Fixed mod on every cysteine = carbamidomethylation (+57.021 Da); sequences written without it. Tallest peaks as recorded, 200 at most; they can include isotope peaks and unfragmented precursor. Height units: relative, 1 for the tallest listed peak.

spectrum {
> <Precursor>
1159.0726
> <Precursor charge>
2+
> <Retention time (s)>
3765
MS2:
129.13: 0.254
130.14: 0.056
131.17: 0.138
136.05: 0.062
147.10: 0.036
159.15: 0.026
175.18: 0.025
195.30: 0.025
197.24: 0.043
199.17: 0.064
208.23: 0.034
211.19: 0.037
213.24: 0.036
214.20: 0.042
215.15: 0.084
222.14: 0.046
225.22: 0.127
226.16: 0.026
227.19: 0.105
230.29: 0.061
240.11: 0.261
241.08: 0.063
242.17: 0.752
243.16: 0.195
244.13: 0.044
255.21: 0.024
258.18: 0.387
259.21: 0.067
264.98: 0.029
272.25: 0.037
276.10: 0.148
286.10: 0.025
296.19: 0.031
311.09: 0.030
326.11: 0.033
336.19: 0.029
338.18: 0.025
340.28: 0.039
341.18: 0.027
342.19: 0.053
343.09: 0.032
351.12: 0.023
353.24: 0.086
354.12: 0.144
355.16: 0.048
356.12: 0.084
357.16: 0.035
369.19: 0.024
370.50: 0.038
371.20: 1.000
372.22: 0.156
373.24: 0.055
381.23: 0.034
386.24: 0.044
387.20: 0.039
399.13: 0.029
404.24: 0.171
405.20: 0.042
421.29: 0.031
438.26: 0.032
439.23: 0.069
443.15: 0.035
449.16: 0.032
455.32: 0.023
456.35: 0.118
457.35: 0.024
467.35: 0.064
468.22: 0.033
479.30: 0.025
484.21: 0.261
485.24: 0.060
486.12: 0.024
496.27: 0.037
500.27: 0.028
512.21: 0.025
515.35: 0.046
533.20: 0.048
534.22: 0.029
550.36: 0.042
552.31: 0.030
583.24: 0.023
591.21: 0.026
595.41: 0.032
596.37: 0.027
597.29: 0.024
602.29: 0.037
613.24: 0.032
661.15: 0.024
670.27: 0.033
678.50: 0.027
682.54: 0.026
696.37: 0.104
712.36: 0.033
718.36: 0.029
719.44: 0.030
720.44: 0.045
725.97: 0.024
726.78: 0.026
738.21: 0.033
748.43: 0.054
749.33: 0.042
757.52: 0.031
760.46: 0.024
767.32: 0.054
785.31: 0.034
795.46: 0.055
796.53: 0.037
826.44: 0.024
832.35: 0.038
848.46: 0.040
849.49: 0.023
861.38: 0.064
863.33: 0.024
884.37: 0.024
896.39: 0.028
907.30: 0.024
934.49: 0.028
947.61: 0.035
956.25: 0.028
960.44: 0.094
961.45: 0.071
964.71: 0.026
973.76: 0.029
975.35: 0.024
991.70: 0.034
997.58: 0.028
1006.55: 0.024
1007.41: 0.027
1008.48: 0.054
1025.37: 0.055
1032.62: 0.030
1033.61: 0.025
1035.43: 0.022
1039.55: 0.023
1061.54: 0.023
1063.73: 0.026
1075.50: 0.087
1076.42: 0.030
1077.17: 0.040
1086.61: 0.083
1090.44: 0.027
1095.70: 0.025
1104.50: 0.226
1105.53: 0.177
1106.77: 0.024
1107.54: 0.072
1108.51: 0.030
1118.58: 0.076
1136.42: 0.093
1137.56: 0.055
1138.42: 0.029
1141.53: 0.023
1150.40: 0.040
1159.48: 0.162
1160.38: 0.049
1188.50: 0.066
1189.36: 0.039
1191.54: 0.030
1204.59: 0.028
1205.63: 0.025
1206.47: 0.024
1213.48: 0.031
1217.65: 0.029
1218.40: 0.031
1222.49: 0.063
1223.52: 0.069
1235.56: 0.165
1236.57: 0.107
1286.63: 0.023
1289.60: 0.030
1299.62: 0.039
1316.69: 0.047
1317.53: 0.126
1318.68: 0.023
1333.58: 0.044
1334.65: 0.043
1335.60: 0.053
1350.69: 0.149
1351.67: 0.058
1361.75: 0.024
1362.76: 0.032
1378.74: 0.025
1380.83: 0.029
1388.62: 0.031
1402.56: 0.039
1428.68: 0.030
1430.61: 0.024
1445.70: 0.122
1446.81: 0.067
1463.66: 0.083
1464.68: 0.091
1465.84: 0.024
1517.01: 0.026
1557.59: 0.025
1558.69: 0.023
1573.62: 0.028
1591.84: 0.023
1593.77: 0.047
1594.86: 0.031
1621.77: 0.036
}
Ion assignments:
y1: 147.10
y2: 276.10
y3: 404.24
y4: 533.20
y5: 696.37
y7: 934.49
y8: 1035.43
y9: 1136.42
y10: 1235.56
y11: 1350.69
y12: 1463.66
y13: 1591.84
b2: 242.17
b3: 371.20
b4: 484.21
b14: 1621.77
y1-18: 129.13
y2-18: 258.18
y3-18: 386.24
y11-17: 1333.58
y12-18: 1445.70
b2-17: 225.22
b3-18: 353.24
b3-17: 354.12
b4-17: 467.35
a2: 214.20
a4: 456.35
a7: 826.44
imm. Y: 136.05
b3-17 13C: 355.16
b3 13C: 372.22
y3 13C: 405.20
b4 13C: 485.24
y9 13C: 1137.56
y10 13C: 1236.57
y11-17 13C: 1334.65
y11 13C: 1351.67
y12-18 13C: 1446.81
y12 13C: 1464.68
Call: IQEIIEQLDVTTSEYEKEK plus a sodium ion in place of a proton (+21.982 Da), site not determined - 0.90
Source protein: 60 kDa heat shock protein, mitochondrial (HSPD1, P10809)
Residues: 371-389
Organism: Homo sapiens
Precursor neutral mass: 2316.131 Da

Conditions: Origin (species): Homo sapiens. Sample details: run type: fraction series; strain: HCCLM3; material: cultured cells; health: hepatocellular carcinoma; medium: DMEM with 10% fetal bovine serum; extract: whole-cell lysate tryptic peptides, high-pH reversed-phase fractionated; fraction: 3. Enzyme: trypsin. Spectra were acquired by HCD fragmentation; the instrument was Q Exactive HF. Expect fragment mass errors of up to 0.5 m/z.